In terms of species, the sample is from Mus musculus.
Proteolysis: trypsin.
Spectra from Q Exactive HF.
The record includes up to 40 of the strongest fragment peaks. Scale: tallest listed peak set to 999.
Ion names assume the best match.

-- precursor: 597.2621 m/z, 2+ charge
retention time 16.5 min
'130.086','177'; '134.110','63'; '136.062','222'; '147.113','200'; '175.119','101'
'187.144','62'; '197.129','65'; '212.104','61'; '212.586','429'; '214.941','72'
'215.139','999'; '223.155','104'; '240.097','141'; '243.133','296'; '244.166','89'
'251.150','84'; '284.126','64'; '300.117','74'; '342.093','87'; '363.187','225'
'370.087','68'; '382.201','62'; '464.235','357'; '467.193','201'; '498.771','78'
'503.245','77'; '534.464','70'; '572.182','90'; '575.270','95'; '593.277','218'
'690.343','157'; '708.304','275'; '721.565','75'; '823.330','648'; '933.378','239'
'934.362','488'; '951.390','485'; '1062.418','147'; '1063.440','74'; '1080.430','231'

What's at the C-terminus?
Lysine, symbol K.

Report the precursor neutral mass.
Subtract 1.00728 from the m/z and multiply the result by 2: 1192.510 Da.

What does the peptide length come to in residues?
Residues: 10.

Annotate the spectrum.
147.113 -> y1; 363.187 -> y3; 464.235 -> y4; 593.277 -> y5; 708.304 -> y6; 823.330 -> y7; 951.390 -> y8; 1080.430 -> y9; 243.133 -> b2; 130.086 -> y1-NH3; 575.270 -> y5-H2O; 933.378 -> y8-H2O; 934.362 -> y8-NH3; 467.193 -> y8-H2O++; 1062.418 -> y9-H2O; 215.139 -> a2

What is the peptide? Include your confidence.
- LEQDDETSEK (prob. 0.99)

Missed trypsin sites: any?
No site was missed.

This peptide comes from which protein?
Zinc finger protein 62 (Zfp62, Q8C827), residues 78 to 87.

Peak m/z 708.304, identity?
That's y6 at m/z 708.304, in other words the last 6 residues (DETSEK), charge 1+.

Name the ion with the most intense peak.
The identity of the m/z 215.139 peak is a2: the first 2 residues (LE), charge 1+, minus CO.